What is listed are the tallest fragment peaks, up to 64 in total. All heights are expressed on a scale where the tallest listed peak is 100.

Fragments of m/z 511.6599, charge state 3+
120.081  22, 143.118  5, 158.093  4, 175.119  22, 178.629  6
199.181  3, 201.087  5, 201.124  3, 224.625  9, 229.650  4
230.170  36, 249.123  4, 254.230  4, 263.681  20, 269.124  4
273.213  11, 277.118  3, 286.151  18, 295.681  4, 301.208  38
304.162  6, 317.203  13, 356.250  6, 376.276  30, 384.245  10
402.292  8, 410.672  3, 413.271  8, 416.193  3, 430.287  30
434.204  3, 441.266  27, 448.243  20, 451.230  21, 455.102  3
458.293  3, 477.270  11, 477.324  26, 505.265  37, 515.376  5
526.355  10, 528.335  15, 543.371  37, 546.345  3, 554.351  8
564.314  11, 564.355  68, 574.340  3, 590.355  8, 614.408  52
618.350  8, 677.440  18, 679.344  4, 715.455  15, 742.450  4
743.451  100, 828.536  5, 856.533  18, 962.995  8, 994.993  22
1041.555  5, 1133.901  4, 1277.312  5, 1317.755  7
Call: [TMT6plex]-SIIAELLSTK[TMT6plex] 99%
Monoisotopic mass: 1531.9591 Da
Precursor mass error: -0.8 ppm
Intensity explained: 50%
Bond coverage: 9 of 9
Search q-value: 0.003
Taxon: Homo sapiens
Termini: one end was not made by the enzyme
Residues the ladder does not order: none
Labelled peaks:
201.087: int AE
201.124: int LS
230.170: intact tag
317.203: b1
376.276: y1
402.292: a2
430.287: b2
477.324: y2
515.376: a3
543.371: b3
546.345: y3-H2O
564.355: y3
614.408: b4
677.440: y4
715.455: a5
743.451: b5
828.536: a6
856.533: b6

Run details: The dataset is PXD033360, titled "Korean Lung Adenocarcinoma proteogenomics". The analysed material came from Homo sapiens. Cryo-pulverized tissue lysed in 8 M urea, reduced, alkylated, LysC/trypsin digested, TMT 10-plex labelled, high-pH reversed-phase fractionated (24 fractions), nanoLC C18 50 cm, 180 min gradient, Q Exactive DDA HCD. The proteins were cleaved with trypsin. Instrument and fragmentation method: Q Exactive, HCD.